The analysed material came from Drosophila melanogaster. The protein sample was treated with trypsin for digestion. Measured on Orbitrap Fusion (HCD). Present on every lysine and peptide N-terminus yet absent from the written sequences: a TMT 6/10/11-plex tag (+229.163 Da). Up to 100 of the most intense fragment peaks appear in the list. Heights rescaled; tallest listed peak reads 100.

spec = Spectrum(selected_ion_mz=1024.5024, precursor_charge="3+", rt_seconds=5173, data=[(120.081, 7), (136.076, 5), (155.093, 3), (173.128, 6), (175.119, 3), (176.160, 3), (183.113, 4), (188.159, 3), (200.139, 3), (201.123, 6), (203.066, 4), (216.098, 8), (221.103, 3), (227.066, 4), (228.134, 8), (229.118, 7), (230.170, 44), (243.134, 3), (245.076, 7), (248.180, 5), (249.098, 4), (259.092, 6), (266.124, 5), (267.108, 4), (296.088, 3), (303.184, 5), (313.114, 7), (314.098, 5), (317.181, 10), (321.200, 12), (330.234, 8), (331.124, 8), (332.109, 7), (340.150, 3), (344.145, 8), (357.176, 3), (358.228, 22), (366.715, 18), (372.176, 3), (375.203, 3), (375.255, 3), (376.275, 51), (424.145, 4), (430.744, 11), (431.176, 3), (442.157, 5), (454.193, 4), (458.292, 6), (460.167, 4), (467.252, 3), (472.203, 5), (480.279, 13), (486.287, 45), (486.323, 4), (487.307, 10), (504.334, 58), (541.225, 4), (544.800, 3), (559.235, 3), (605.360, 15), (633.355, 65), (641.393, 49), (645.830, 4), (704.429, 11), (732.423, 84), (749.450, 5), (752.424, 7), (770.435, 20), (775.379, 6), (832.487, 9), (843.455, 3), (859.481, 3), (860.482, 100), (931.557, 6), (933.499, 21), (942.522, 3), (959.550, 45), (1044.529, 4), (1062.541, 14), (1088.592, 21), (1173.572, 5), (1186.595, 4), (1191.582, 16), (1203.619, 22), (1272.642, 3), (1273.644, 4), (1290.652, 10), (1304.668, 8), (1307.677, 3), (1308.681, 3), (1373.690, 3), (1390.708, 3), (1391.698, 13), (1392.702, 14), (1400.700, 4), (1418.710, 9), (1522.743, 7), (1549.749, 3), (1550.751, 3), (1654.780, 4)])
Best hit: QQFVQVEDSQMMSLEEYEHQK - 99%
Modifications: only the fixed ones
Bond coverage: 20 of 20
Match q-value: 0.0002
From protein: Titin (sls, Q9I7U4)
Species: Drosophila melanogaster
Precursor neutral mass: 3070.485 Da
Residues the ladder does not order: none
Peak assignments:
immonium F	120.081
immonium Y	136.076
SL-CO internal	173.128
SL-H2O internal	183.113
VQ-CO internal	200.139
SL internal	201.123
DS internal	203.066
SQ internal	216.098
ED-H2O internal	227.066
VQ internal	228.134
VE internal	229.118
whole tag	230.170
LE internal	243.134
ED internal	245.076
EH-H2O internal	249.098
EE internal	259.092
HQ internal	266.124
EH internal	267.108
DSQ-H2O internal	313.114
EDS-H2O internal	314.098
y3++	321.200
a1	330.234
DSQ internal	331.124
EDS internal	332.109
VED internal	344.145
QVE internal	357.176
b1	358.228
LEE internal	372.176
QFV internal	375.203
y1	376.275
VEDS internal	431.176
a2	458.292
EDSQ internal	460.167
y5++	467.252
QVED internal	472.203
b2	486.287
y2-H2O	486.323
y2-NH3	487.307
y2	504.334
a3	605.360
b3	633.355
y3	641.393
a4	704.429
b4	732.423
y4-H2O	752.424
y4	770.435
a5	832.487
b5-NH3	843.455
b5	860.482
a6	931.557
y5	933.499
b6-NH3	942.522
b6	959.550
y6-H2O	1044.529
y6	1062.541
b7	1088.592
y7-H2O	1173.572
b8-NH3	1186.595
y7	1191.582
b8	1203.619
b9-H2O	1272.642
b9-H2O isotope	1273.644
b9	1290.652
y8	1304.668
y9-H2O	1373.690
a10	1390.708
y9	1391.698
y9 isotope	1392.702
b10-H2O	1400.700
b10	1418.710
y10	1522.743
b11	1549.749
b11 isotope	1550.751